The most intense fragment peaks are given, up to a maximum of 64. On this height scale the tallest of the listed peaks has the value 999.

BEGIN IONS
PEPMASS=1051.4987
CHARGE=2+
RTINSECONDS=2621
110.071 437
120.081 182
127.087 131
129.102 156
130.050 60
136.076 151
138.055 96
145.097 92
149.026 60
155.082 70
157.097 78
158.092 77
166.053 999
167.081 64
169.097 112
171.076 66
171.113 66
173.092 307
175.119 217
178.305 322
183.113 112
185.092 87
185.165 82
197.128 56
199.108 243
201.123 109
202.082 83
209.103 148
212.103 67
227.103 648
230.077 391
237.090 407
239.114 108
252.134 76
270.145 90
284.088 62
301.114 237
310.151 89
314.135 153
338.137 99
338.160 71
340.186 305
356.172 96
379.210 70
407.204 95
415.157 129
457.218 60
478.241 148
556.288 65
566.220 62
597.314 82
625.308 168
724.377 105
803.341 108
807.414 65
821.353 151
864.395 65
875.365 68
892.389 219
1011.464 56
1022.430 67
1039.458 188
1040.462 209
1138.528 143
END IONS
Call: NDANPATHAFVTSPELVTAM[Oxidation]
Confidence: very high
Modified residues: oxidation on M20
Calculated monoisotopic mass: 2100.9786 Da
Error: +2.0 ppm
Explained intensity: 78%
Bonds covered: 10 of 19
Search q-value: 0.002
Protein match: Aconitate hydratase, mitochondrial (O3P69_003036, A0AAW0ULK6)
Cleavage: one end was not made by the enzyme
Interpreted peaks:
166.053	y1 +M[Oxidation]
237.090	y2 +A
338.137	y3 +T
230.077	b2 +ND
301.114	b3 +A
415.157	b4 +N
821.353	b8
892.389	b9 +A
1039.458	b10 +F
1138.528	b11 +V
173.092	y2-CH4SO
284.088	b3-NH3
566.220	b6-NH3
803.341	b8-H2O
875.365	b9-NH3
1022.430	b10-NH3
202.082	a2
864.395	a9
1011.464	a10
157.097	internal-SP-CO
167.081	internal-SP-H2O
169.097	internal-PA
183.113	internal-VT-H2O
185.092	internal-SP
199.108	internal-PE-CO
201.123	internal-VT
209.103	internal-HA
212.103	internal-NP
227.103	internal-PE
239.114	internal-TH
252.134	internal-PAT-H2O
270.145	internal-PAT
310.151	internal-ATH
314.135	internal-SPE
340.186	internal-PEL
356.172	internal-HAF
407.204	internal-PATH
457.218	internal-THAF
478.241	internal-PATHA
625.308	internal-PATHAF
110.071	Imm-H
120.081	Imm-F
1040.462	b10 isotope

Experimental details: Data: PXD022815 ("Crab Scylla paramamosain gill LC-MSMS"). The sample was sourced from Scylla paramamosain. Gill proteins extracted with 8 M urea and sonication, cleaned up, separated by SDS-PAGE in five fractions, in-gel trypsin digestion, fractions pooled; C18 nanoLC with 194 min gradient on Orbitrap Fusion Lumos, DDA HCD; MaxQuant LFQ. The protein sample was treated with trypsin for digestion. Fragmentation: HCD; instrument: Orbitrap Fusion Lumos.